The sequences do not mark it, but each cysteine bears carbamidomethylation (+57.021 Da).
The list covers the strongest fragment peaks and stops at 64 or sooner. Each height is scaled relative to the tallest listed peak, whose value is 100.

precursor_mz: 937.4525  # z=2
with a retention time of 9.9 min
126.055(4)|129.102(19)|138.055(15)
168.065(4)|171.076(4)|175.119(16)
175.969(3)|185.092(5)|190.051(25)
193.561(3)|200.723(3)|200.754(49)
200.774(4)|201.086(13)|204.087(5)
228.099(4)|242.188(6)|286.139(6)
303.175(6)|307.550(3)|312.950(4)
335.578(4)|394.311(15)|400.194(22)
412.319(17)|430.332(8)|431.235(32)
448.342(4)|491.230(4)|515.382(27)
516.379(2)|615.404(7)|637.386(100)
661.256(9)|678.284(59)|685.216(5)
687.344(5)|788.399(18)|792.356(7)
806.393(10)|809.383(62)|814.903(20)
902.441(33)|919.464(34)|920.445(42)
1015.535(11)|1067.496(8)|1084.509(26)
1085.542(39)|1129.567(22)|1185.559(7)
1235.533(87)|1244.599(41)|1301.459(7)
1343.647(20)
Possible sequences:
1) ASSPSTVDNLNNKDQQR, 0.99
Mods: none; Calculated monoisotopic mass: 1872.8926 Da; Explained intensity: 23%; Backbone bonds with an ion: 10 of 16; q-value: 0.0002; Protein match: Pleckstrin homology domain-containing family F member 2 (LOC551633, A0A7M7MTN6); Location: 231-247; Neutral mass: 1872.890 Da; Residues the ladder does not order: A1-S3, P4-T6, N12-D14
What each peak is:
126.055(4) = ?|129.102(19) = ?|138.055(15) = ?
168.065(4) = ?|171.076(4) = ?|175.119(16) = y1
175.969(3) = ?|185.092(5) = ?|190.051(25) = ?
193.561(3) = ?|200.723(3) = ?|200.754(49) = ?
200.774(4) = ?|201.086(13) = ?|204.087(5) = ?
228.099(4) = b3-H2O|242.188(6) = ?|286.139(6) = internal PST
303.175(6) = y2|307.550(3) = ?|312.950(4) = ?
335.578(4) = ?|394.311(15) = ?|400.194(22) = ?
412.319(17) = ?|430.332(8) = ?|431.235(32) = y3
448.342(4) = ?|491.230(4) = ?|515.382(27) = ?
516.379(2) = ?|615.404(7) = ?|637.386(100) = ?
661.256(9) = ?|678.284(59) = ?|685.216(5) = ?
687.344(5) = ?|788.399(18) = y6|792.356(7) = ?
806.393(10) = y14-NH3++|809.383(62) = ?|814.903(20) = y14++
902.441(33) = y7|919.464(34) = ?|920.445(42) = ?
1015.535(11) = y8|1067.496(8) = ?|1084.509(26) = ?
1085.542(39) = ?|1129.567(22) = y9|1185.559(7) = ?
1235.533(87) = ?|1244.599(41) = y10|1301.459(7) = ?
1343.647(20) = y11

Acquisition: The specimen is from Apis mellifera. The study asks why honey bees selected for royal jelly production raise far more queens, focusing on sensory differences in nurse bees. Antennal proteomes of nurse bees from unselected Italian bees and royal jelly bees (3 colonies each) were compared by label-free quantification. Proteins were digested with trypsin. Source instrument: Q Exactive.